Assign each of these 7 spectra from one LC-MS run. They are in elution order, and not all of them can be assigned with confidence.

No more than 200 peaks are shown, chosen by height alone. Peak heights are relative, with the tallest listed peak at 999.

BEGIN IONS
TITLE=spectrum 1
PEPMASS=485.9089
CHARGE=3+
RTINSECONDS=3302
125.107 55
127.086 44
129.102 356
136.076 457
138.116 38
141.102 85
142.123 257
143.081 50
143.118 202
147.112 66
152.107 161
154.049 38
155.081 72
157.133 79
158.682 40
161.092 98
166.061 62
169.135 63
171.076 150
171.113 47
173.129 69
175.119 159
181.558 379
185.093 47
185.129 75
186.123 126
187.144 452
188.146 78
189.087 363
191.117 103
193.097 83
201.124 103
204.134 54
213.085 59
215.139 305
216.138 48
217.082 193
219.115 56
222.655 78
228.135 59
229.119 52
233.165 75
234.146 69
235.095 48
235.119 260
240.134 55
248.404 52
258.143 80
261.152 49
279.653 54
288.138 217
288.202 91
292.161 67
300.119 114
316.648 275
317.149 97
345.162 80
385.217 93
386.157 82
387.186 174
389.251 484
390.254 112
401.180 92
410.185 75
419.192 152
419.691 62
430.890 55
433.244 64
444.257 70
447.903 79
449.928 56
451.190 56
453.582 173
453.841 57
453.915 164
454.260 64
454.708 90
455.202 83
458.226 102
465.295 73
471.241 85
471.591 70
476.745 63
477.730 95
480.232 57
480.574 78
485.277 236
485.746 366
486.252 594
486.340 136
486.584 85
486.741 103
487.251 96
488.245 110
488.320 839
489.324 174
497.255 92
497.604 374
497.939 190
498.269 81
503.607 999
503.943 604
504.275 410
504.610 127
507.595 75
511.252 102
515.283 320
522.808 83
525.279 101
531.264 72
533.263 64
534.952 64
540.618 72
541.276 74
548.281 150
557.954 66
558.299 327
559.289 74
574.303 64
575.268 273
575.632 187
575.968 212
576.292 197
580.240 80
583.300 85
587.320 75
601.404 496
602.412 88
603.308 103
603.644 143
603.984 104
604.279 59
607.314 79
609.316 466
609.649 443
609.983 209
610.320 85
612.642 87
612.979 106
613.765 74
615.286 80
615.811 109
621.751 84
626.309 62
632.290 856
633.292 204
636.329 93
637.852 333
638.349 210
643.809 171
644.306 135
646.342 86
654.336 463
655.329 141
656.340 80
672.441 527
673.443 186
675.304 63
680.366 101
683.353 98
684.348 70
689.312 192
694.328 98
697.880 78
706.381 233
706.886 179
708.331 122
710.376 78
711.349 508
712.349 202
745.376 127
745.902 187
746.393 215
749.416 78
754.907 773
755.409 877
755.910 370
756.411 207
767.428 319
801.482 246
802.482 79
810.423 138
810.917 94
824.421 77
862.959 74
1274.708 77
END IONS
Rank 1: K(cam)AFSGYLGPDESK
Confidence in the match: unlikely
Precursor neutral mass: 1454.705 Da
Identified fragments: 129.102 y1-H2O, 136.076 immonium Y, 147.112 y1, 216.138 y2-H2O, 234.146 y2, 240.134 b2-NH3, 288.138 y5 2+, 316.648 y6 2+, 317.149 y6 2+ isotope, 480.232 p-NH3 3+, 531.264 b5-NH3, 548.281 b5, 575.268 y5, 632.290 y6, 633.292 y6 isotope, 683.353 a6, 694.328 b6-NH3, 711.349 b6, 712.349 b6 isotope, 745.376 y7, 824.421 b7

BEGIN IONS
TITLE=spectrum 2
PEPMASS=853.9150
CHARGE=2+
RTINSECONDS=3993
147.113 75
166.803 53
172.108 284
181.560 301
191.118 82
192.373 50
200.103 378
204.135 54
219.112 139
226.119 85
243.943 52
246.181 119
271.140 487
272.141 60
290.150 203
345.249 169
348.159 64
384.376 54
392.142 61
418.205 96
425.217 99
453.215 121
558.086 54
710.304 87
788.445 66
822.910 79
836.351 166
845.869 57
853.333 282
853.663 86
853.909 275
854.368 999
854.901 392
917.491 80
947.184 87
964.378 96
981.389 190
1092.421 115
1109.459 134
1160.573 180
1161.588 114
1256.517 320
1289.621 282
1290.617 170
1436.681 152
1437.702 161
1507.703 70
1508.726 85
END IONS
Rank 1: (cam)-AAAFEDQENETVVVK
Confidence in the match: likely
Precursor neutral mass: 1705.815 Da
Identified fragments: 147.113 y1, 172.108 a2, 191.118 int. AF-CO, 200.103 b2, 219.112 int. AF, 246.181 y2, 271.140 b3, 272.141 b3 isotope, 290.150 int. AAF, 345.249 y3, 392.142 int. FED, 418.205 b4, 788.445 y7, 853.909 p 2+, 917.491 y8, 1160.573 y10, 1289.621 y11, 1290.617 y11 isotope, 1436.681 y12, 1507.703 y13

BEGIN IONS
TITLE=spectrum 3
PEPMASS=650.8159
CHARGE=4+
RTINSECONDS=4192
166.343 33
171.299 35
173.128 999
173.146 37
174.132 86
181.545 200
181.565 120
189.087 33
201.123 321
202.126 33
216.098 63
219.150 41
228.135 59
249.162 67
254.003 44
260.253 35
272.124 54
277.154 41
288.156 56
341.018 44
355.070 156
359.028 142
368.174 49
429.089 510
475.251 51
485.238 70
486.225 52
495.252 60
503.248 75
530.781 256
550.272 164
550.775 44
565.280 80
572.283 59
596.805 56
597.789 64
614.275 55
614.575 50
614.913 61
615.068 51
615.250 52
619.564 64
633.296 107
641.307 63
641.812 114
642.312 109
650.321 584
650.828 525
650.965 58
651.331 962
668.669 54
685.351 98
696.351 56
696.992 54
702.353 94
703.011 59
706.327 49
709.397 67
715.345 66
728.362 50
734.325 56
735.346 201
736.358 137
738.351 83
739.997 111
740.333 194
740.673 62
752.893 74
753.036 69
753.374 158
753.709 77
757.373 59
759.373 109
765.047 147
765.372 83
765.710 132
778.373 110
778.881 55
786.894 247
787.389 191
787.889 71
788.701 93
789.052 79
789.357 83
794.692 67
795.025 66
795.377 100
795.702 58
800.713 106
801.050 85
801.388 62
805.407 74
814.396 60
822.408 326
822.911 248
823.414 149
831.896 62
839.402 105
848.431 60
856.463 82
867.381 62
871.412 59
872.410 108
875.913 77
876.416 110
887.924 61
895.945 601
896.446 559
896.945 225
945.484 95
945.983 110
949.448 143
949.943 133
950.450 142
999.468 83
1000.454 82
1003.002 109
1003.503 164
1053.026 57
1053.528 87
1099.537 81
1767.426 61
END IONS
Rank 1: SLSTTNVFAC(cam)SDRP(ox)TVIYSSNHK
Confidence in the match: unlikely
Precursor neutral mass: 2599.234 Da
Identified fragments: 173.128 a2, 174.132 a2 isotope, 201.123 b2, 202.126 b2 isotope, 288.156 b3, 368.174 y6 2+, 572.283 y5, 633.296 y16 3+, 685.351 b7-H2O, 735.346 y6, 800.713 y21 3+, 801.050 y21 3+ isotope, 801.388 y21 3+ 2nd isotope, 848.431 y7, 875.913 y15 2+, 876.416 y15 2+ isotope, 949.448 y16 2+, 949.943 y16 2+ isotope, 950.450 y16 2+ 2nd isotope

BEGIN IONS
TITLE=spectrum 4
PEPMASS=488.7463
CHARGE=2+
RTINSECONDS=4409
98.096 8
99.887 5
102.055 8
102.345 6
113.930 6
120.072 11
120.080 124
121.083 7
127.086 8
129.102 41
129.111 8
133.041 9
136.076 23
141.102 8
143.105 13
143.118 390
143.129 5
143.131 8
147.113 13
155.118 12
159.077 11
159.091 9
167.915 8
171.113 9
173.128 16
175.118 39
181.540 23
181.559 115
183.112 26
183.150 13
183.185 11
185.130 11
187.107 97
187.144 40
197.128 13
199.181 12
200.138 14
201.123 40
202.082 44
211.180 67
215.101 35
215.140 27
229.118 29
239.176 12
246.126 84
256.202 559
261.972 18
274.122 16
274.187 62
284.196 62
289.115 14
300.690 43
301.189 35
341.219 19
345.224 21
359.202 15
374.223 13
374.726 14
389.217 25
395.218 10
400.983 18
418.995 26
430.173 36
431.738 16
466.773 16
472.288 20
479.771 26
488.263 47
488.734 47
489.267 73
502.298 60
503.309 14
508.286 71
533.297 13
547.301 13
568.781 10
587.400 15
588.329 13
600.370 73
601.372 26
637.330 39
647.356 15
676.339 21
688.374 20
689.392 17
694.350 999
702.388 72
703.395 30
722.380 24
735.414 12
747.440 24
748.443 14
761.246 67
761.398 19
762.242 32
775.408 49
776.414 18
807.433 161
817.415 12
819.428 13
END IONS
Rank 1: SNSWLDVR
Confidence in the match: likely
Precursor neutral mass: 975.478 Da
Identified fragments: 159.091 immonium W, 175.118 y1, 202.082 b2, 274.187 y2, 289.115 b3, 389.217 y3, 502.298 y4, 688.374 y5, 775.408 y6, 776.414 y6 isotope

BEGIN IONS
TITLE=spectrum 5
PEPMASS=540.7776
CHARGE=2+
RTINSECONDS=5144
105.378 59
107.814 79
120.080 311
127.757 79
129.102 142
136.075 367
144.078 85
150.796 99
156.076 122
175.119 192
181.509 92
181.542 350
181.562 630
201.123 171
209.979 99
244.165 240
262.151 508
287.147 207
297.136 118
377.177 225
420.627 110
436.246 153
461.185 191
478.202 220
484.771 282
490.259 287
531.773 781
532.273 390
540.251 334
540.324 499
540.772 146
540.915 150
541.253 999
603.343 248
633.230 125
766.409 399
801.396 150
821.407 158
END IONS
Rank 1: QWYLIDSR
Confidence in the match: confident
Monoisotopic mass: 1079.5400 Da
Explained intensity: 44%
Bond coverage: 6 of 7
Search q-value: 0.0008
Protein's organism: Mus musculus
Precursor neutral mass: 1079.541 Da
Identified fragments: 136.075 immonium Y, 175.119 y1, 262.151 y2, 287.147 a2, 297.136 b2-H2O, 377.177 y3, 461.185 b3-NH3, 478.202 b3, 490.259 y4, 531.773 p-H2O 2+, 532.273 p-H2O 2+ isotope, 603.343 y5, 766.409 y6, 801.396 b6-H2O

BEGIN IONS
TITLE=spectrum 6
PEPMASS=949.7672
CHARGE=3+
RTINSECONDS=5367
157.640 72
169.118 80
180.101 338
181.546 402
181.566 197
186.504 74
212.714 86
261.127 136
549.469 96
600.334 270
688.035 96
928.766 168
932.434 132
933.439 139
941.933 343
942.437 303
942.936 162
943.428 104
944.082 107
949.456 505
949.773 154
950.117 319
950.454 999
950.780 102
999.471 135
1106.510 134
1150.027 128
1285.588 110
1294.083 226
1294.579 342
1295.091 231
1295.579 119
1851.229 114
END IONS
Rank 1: LM(ox)SSNSTDLPLNIEC(cam)FM(ox)NDKDVSGK
Confidence in the match: unlikely
Precursor neutral mass: 2846.280 Da
Identified fragments: 261.127 b2, 941.933 y16 2+, 942.437 y16 2+ isotope, 942.936 y16 2+ 2nd isotope, 944.082 p-NH3 3+, 1106.510 y19 2+, 1150.027 y20 2+, 1294.083 y23 2+, 1294.579 y23 2+ isotope, 1295.091 y23 2+ 2nd isotope

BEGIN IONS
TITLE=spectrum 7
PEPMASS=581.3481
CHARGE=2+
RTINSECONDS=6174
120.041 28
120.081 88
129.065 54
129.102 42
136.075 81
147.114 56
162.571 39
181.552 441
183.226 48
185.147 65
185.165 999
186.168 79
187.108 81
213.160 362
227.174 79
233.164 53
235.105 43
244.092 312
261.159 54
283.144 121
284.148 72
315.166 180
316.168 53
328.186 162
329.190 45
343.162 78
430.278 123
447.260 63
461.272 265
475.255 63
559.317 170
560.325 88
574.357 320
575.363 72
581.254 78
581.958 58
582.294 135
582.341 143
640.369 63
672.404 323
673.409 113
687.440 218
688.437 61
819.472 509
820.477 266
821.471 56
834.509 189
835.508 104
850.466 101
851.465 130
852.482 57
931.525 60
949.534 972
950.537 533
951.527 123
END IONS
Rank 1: LVDFLIGSGLK
Confidence in the match: confident
Monoisotopic mass: 1160.6805 Da
Explained intensity: 56%
Bond coverage: 6 of 10
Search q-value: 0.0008
Protein's organism: Mus musculus
Precursor neutral mass: 1160.682 Da
Identified fragments: 120.081 immonium F, 129.102 y1-H2O, 147.114 y1, 185.165 a2, 186.168 a2 isotope, 213.160 b2, 227.174 int. LI, 233.164 int. FL-CO, 261.159 int. FL, 315.166 int. IGSG, 316.168 int. IGSG isotope, 328.186 b3, 329.190 b3 isotope, 447.260 a4, 461.272 y5, 475.255 b4, 574.357 y6, 575.363 y6 isotope, 687.440 y7, 834.509 y8, 835.508 y8 isotope, 931.525 y9-H2O, 949.534 y9, 950.537 y9 isotope

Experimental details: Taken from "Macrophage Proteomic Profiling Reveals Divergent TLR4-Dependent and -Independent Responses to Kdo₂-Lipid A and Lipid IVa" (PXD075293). Organism of origin: Mus musculus. Immortalized mouse bone-marrow-derived macrophages were stimulated with hexa-acylated Kdo2-lipid A or tetra-acylated lipid IVa extracellularly, by transfection, or by Pam3CSK4 priming followed by transfection (non-canonical inflammasome stimulation), and profiled by label-free proteomics. These runs are a pilot comparing acyloxyacyl hydrolase (AOAH) knockout and wild-type macrophages under double stimulation with Kdo2-lipid A. The sample: strain: immortalized bone-marrow-derived macrophages (iBMDM); material: cells; genotype: wild type; treatment: Pam3CSK4 priming then transfected Kdo2-lipid A (double stimulation); time: 6 h priming then 24 h transfection. Proteins were proteolysed with trypsin. MS instrument: LTQ Orbitrap Elite | fragmentation: HCD.